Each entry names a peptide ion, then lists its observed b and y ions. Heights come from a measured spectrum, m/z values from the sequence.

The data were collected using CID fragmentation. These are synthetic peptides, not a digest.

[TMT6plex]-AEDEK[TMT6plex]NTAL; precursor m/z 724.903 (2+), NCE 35
peak_mz=301.207 | i=7 | ion=b1
peak_mz=430.250 | i=15 | ion=b2
peak_mz=516.292 | i=9 | ion=b5²⁺
peak_mz=545.277 | i=96 | ion=b3
peak_mz=573.314 | i=36 | ion=b6²⁺
peak_mz=574.803 | i=3 | ion=y8²⁺
peak_mz=623.838 | i=66 | ion=b7²⁺
peak_mz=659.356 | i=100 | ion=b8²⁺
peak_mz=674.319 | i=18 | ion=b4
peak_mz=775.488 | i=17 | ion=y5
peak_mz=904.530 | i=74 | ion=y6
peak_mz=1019.557 | i=17 | ion=y7
peak_mz=1031.577 | i=1 | ion=b5
peak_mz=1145.620 | i=1 | ion=b6
peak_mz=1148.600 | i=10 | ion=y8

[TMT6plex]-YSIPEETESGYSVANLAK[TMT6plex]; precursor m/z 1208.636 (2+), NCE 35
peak_mz=376.276 | i=15 | ion=y1
peak_mz=393.234 | i=20 | ion=b1
peak_mz=447.313 | i=17 | ion=y2
peak_mz=480.266 | i=65 | ion=b2
peak_mz=560.397 | i=12 | ion=y3
peak_mz=576.335 | i=10 | ion=y9²⁺
peak_mz=593.350 | i=83 | ion=b3
peak_mz=674.440 | i=20 | ion=y4
peak_mz=690.402 | i=2 | ion=b4
peak_mz=745.477 | i=35 | ion=y5
peak_mz=819.445 | i=18 | ion=b5
peak_mz=844.545 | i=13 | ion=y6
peak_mz=912.465 | i=7 | ion=y15²⁺
peak_mz=931.577 | i=35 | ion=y7
peak_mz=948.488 | i=27 | ion=b6
peak_mz=1049.535 | i=12 | ion=b7
peak_mz=1094.641 | i=15 | ion=y8
peak_mz=1151.662 | i=25 | ion=y9
peak_mz=1178.578 | i=23 | ion=b8
peak_mz=1238.694 | i=35 | ion=y10
peak_mz=1265.610 | i=10 | ion=b9
peak_mz=1322.631 | i=8 | ion=b10
peak_mz=1367.737 | i=13 | ion=y11
peak_mz=1468.785 | i=27 | ion=y12
peak_mz=1485.695 | i=15 | ion=b11
peak_mz=1572.727 | i=7 | ion=b12
peak_mz=1597.827 | i=13 | ion=y13
peak_mz=1671.795 | i=7 | ion=b13
peak_mz=1726.870 | i=3 | ion=y14
peak_mz=1742.832 | i=7 | ion=b14
peak_mz=1823.922 | i=100 | ion=y15
peak_mz=1856.875 | i=5 | ion=b15
peak_mz=1937.006 | i=3 | ion=y16
peak_mz=1969.959 | i=5 | ion=b16

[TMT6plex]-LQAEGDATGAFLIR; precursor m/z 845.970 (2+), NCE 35
peak_mz=288.203 | i=5 | ion=y2
peak_mz=343.254 | i=100 | ion=b1
peak_mz=389.235 | i=2 | ion=y7²⁺
peak_mz=401.287 | i=15 | ion=y3
peak_mz=471.313 | i=78 | ion=b2
peak_mz=482.267 | i=4 | ion=y9²⁺
peak_mz=542.350 | i=45 | ion=b3
peak_mz=548.355 | i=12 | ion=y4
peak_mz=610.817 | i=7 | ion=y12²⁺
peak_mz=619.393 | i=9 | ion=y5
peak_mz=671.393 | i=98 | ion=b4
peak_mz=674.846 | i=9 | ion=y13²⁺
peak_mz=676.414 | i=18 | ion=y6
peak_mz=728.414 | i=22 | ion=b5
peak_mz=777.462 | i=24 | ion=y7
peak_mz=848.499 | i=24 | ion=y8
peak_mz=914.478 | i=17 | ion=b7
peak_mz=963.526 | i=13 | ion=y9
peak_mz=1015.526 | i=13 | ion=b8
peak_mz=1020.547 | i=89 | ion=y10
peak_mz=1072.547 | i=13 | ion=b9
peak_mz=1143.584 | i=43 | ion=b10
peak_mz=1149.590 | i=45 | ion=y11
peak_mz=1220.627 | i=63 | ion=y12
peak_mz=1290.653 | i=24 | ion=b11
peak_mz=1348.686 | i=54 | ion=y13
peak_mz=1403.737 | i=29 | ion=b12
peak_mz=1516.821 | i=26 | ion=b13

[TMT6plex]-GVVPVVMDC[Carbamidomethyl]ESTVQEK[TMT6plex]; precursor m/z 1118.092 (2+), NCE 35
peak_mz=376.276 | i=15 | ion=y1
peak_mz=386.260 | i=45 | ion=b2
peak_mz=485.328 | i=86 | ion=b3
peak_mz=505.318 | i=11 | ion=y2
peak_mz=582.381 | i=6 | ion=b4
peak_mz=605.303 | i=1 | ion=y8²⁺
peak_mz=633.377 | i=28 | ion=y3
peak_mz=681.450 | i=30 | ion=b5
peak_mz=728.336 | i=1 | ion=y10²⁺
peak_mz=732.445 | i=15 | ion=y4
peak_mz=780.518 | i=25 | ion=b6
peak_mz=833.493 | i=8 | ion=y5
peak_mz=875.931 | i=6 | ion=y13²⁺
peak_mz=911.559 | i=11 | ion=b7
peak_mz=920.525 | i=26 | ion=y6
peak_mz=925.466 | i=6 | ion=y14²⁺
peak_mz=1026.586 | i=55 | ion=b8
peak_mz=1049.568 | i=7 | ion=y7
peak_mz=1186.616 | i=3 | ion=b9
peak_mz=1209.598 | i=57 | ion=y8
peak_mz=1315.659 | i=13 | ion=b10
peak_mz=1324.625 | i=26 | ion=y9
peak_mz=1402.691 | i=6 | ion=b11
peak_mz=1455.666 | i=42 | ion=y10
peak_mz=1503.739 | i=6 | ion=b12
peak_mz=1554.734 | i=24 | ion=y11
peak_mz=1602.807 | i=8 | ion=b13
peak_mz=1653.802 | i=5 | ion=y12
peak_mz=1730.865 | i=5 | ion=b14
peak_mz=1750.855 | i=100 | ion=y13
peak_mz=1849.924 | i=12 | ion=y14
peak_mz=1859.908 | i=10 | ion=b15
peak_mz=1948.992 | i=2 | ion=y15

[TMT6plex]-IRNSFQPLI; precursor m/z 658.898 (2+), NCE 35
peak_mz=245.186 | i=2 | ion=y2
peak_mz=342.239 | i=13 | ion=y3
peak_mz=343.254 | i=11 | ion=b1
peak_mz=424.253 | i=2 | ion=b5²⁺
peak_mz=487.775 | i=37 | ion=y8²⁺
peak_mz=499.355 | i=2 | ion=b2
peak_mz=536.809 | i=52 | ion=b7²⁺
peak_mz=593.351 | i=100 | ion=b8²⁺
peak_mz=613.398 | i=1 | ion=b3
peak_mz=700.430 | i=1 | ion=b4
peak_mz=847.499 | i=6 | ion=b5
peak_mz=974.542 | i=5 | ion=y8
peak_mz=975.557 | i=55 | ion=b6

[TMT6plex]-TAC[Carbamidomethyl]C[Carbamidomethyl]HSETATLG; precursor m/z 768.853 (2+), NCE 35
peak_mz=473.707 | i=6 | ion=b6²⁺
peak_mz=538.229 | i=13 | ion=b7²⁺
peak_mz=588.752 | i=21 | ion=b8²⁺
peak_mz=624.271 | i=43 | ion=b9²⁺
peak_mz=674.795 | i=62 | ion=b10²⁺
peak_mz=722.316 | i=100 | ion=b4
peak_mz=731.337 | i=30 | ion=b11²⁺
peak_mz=859.375 | i=9 | ion=b5
peak_mz=946.407 | i=4 | ion=b6
peak_mz=1075.450 | i=6 | ion=b7

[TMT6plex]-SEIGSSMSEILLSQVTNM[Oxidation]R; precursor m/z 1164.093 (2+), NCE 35
peak_mz=436.197 | i=3 | ion=y3
peak_mz=446.245 | i=51 | ion=b2
peak_mz=537.245 | i=11 | ion=y4
peak_mz=539.290 | i=1 | ion=y9²⁺
peak_mz=559.329 | i=38 | ion=b3
peak_mz=616.350 | i=28 | ion=b4
peak_mz=636.313 | i=6 | ion=y5
peak_mz=660.353 | i=3 | ion=y11²⁺
peak_mz=703.382 | i=24 | ion=b5
peak_mz=764.372 | i=12 | ion=y6
peak_mz=769.389 | i=7 | ion=y13²⁺
peak_mz=790.414 | i=28 | ion=b6
peak_mz=812.905 | i=3 | ion=y14²⁺
peak_mz=851.404 | i=52 | ion=y7
peak_mz=856.421 | i=6 | ion=y15²⁺
peak_mz=884.932 | i=4 | ion=y16²⁺
peak_mz=921.455 | i=32 | ion=b7
peak_mz=941.474 | i=7 | ion=y17²⁺
peak_mz=964.488 | i=37 | ion=y8
peak_mz=1005.995 | i=5 | ion=y18²⁺
peak_mz=1008.487 | i=29 | ion=b8
peak_mz=1077.572 | i=46 | ion=y9
peak_mz=1137.530 | i=94 | ion=b9
peak_mz=1190.656 | i=22 | ion=y10
peak_mz=1250.614 | i=86 | ion=b10
peak_mz=1319.699 | i=13 | ion=y11
peak_mz=1363.698 | i=100 | ion=b11
peak_mz=1406.731 | i=24 | ion=y12
peak_mz=1476.782 | i=88 | ion=b12
peak_mz=1537.771 | i=13 | ion=y13
peak_mz=1563.814 | i=25 | ion=b13
peak_mz=1624.803 | i=14 | ion=y14
peak_mz=1691.872 | i=9 | ion=b14
peak_mz=1711.835 | i=9 | ion=y15
peak_mz=1768.857 | i=28 | ion=y16
peak_mz=1790.941 | i=21 | ion=b15
peak_mz=1881.941 | i=12 | ion=y17
peak_mz=1891.988 | i=5 | ion=b16

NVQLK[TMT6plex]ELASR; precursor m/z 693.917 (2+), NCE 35
peak_mz=214.119 | i=4 | ion=b2
peak_mz=262.151 | i=10 | ion=y2
peak_mz=333.188 | i=14 | ion=y3
peak_mz=342.177 | i=11 | ion=b3
peak_mz=406.763 | i=3 | ion=b5²⁺
peak_mz=446.272 | i=96 | ion=y4
peak_mz=455.261 | i=8 | ion=b4
peak_mz=466.790 | i=11 | ion=y6²⁺
peak_mz=471.285 | i=13 | ion=b6²⁺
peak_mz=523.332 | i=27 | ion=y7²⁺
peak_mz=527.827 | i=9 | ion=b7²⁺
peak_mz=563.345 | i=15 | ion=b8²⁺
peak_mz=575.315 | i=22 | ion=y5
peak_mz=587.361 | i=100 | ion=y8²⁺
peak_mz=606.861 | i=4 | ion=b9²⁺
peak_mz=636.896 | i=33 | ion=y9²⁺
peak_mz=812.519 | i=33 | ion=b5
peak_mz=932.573 | i=35 | ion=y6
peak_mz=941.562 | i=85 | ion=b6
peak_mz=1045.657 | i=23 | ion=y7
peak_mz=1054.646 | i=34 | ion=b7
peak_mz=1125.683 | i=26 | ion=b8
peak_mz=1173.715 | i=22 | ion=y8
peak_mz=1212.715 | i=48 | ion=b9

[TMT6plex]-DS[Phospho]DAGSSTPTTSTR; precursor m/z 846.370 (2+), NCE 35
peak_mz=276.167 | i=2 | ion=y2
peak_mz=345.197 | i=32 | ion=b1
peak_mz=363.199 | i=6 | ion=y3
peak_mz=425.717 | i=1 | ion=y8²⁺
peak_mz=464.246 | i=8 | ion=y4
peak_mz=469.233 | i=2 | ion=y9²⁺
peak_mz=497.744 | i=2 | ion=y10²⁺
peak_mz=512.195 | i=12 | ion=b2
peak_mz=533.262 | i=2 | ion=y11²⁺
peak_mz=565.294 | i=4 | ion=y5
peak_mz=590.776 | i=3 | ion=y12²⁺
peak_mz=627.222 | i=50 | ion=b3
peak_mz=662.347 | i=55 | ion=y6
peak_mz=674.275 | i=5 | ion=y13²⁺
peak_mz=698.260 | i=17 | ion=b4
peak_mz=755.281 | i=17 | ion=b5
peak_mz=763.394 | i=26 | ion=y7
peak_mz=850.427 | i=1 | ion=y8
peak_mz=929.345 | i=3 | ion=b7
peak_mz=937.458 | i=12 | ion=y9
peak_mz=994.480 | i=55 | ion=y10
peak_mz=1030.393 | i=4 | ion=b8
peak_mz=1065.517 | i=100 | ion=y11
peak_mz=1127.446 | i=2 | ion=b9
peak_mz=1180.544 | i=36 | ion=y12
peak_mz=1228.493 | i=2 | ion=b10
peak_mz=1329.541 | i=3 | ion=b11
peak_mz=1347.542 | i=17 | ion=y13
peak_mz=1517.621 | i=4 | ion=b13